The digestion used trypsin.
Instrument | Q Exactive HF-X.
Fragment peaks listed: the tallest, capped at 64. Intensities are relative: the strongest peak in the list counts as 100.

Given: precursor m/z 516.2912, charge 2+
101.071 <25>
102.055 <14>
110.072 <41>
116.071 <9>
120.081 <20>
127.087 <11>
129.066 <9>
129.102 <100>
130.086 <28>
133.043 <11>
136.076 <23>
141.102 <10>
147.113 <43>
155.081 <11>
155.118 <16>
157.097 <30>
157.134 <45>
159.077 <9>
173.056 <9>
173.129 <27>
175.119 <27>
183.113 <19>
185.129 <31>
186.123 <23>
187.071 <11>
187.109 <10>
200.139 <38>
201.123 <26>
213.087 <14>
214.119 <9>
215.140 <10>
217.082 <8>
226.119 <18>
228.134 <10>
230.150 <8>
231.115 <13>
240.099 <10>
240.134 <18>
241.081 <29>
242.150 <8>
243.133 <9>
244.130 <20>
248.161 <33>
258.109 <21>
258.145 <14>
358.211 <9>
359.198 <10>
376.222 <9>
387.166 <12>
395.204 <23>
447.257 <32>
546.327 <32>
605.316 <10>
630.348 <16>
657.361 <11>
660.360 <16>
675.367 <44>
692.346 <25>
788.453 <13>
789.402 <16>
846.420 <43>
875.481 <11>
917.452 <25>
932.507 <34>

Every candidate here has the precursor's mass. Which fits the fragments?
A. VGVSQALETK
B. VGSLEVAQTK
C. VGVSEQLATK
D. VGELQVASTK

B, namely VGSLEVAQTK. Matched b and y ions per candidate: 5 for A, 11 for B, 5 for C and 5 for D.

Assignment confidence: 0.99
Annotated peaks: {"101.071": "Imm-Q", "102.055": "Imm-E", "129.102": "a2", "130.086": "y1-NH3", "147.113": "y1", "157.097": "b2", "226.119": "b3-H2O", "230.150": "y2-H2O", "240.134": "internal GSL-H2O", "244.130": "b3", "248.161": "y2", "258.145": "internal GSL", "358.211": "y3-H2O", "376.222": "y3", "447.257": "y4", "546.327": "y5", "657.361": "y6-H2O", "675.367": "y6", "788.453": "y7", "875.481": "y8", "932.507": "y9"}